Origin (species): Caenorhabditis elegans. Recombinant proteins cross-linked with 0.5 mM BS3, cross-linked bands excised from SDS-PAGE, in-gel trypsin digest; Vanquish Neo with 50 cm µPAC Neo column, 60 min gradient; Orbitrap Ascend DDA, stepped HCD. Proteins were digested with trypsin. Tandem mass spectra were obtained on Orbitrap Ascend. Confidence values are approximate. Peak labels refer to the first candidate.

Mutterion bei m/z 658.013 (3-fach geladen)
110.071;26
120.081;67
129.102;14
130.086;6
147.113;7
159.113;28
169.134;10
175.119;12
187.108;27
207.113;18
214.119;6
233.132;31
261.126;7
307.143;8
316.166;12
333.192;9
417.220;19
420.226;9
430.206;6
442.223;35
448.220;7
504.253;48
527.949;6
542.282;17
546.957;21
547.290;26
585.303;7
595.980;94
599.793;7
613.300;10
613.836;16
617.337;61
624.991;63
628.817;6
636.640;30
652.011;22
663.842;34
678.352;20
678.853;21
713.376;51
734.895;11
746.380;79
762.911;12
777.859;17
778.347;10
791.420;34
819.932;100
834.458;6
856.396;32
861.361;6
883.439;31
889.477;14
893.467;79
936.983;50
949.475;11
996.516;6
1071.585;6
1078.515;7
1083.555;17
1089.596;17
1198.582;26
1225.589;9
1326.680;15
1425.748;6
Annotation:
| m/z | ion |
|---|---|
| 110.071 | imm H |
| 120.081 | imm F |
| 159.113 | a2 |
| 175.119 | y1 |
| 187.108 | b2 |
| 214.119 | int(GGV) |
| 316.166 | b3-H2O |
| 417.220 | y4 |
| 420.226 | a5 |
| 430.206 | b5-H2O |
| 442.223 | y8^2 |
| 448.220 | b5 |
| 504.253 | y5 |
| 542.282 | y10^2 |
| 546.957 | y16^3 |
| 547.290 | b6 |
| 595.980 | y17^3 |
| 599.793 | y11^2 |
| 613.836 | b12^2 |
| 617.337 | y6 |
| 624.991 | y18^3 |
| 652.011 | parent-H2O^3 |
| 663.842 | y12^2 |
| 678.352 | b13^2 |
| 678.853 | b13^2 iso1 |
| 713.376 | y13^2 |
| 734.895 | b14^2 |
| 746.380 | y7 |
| 762.911 | y14^2 |
| 791.420 | y15^2 |
| 819.932 | y16^2 |
| 883.439 | y8 |
| 889.477 | b9 |
| 893.467 | y17^2 |
| 936.983 | y18^2 |
| 996.516 | y9 |
| 1071.585 | b11-H2O |
| 1083.555 | y10 |
| 1089.596 | b11 |
| 1198.582 | y11 |
| 1326.680 | y12 |
| 1425.748 | y13 |
Putative peptide: VSFGGVVKDSLHELSGGQR, probability 99%
Elemental formula: C85H138N26O28 | Explained intensity: 82% | Species: Caenorhabditis elegans | Observed mass: 1971.017 Da | Residues whose order the peaks leave open: G16-Q18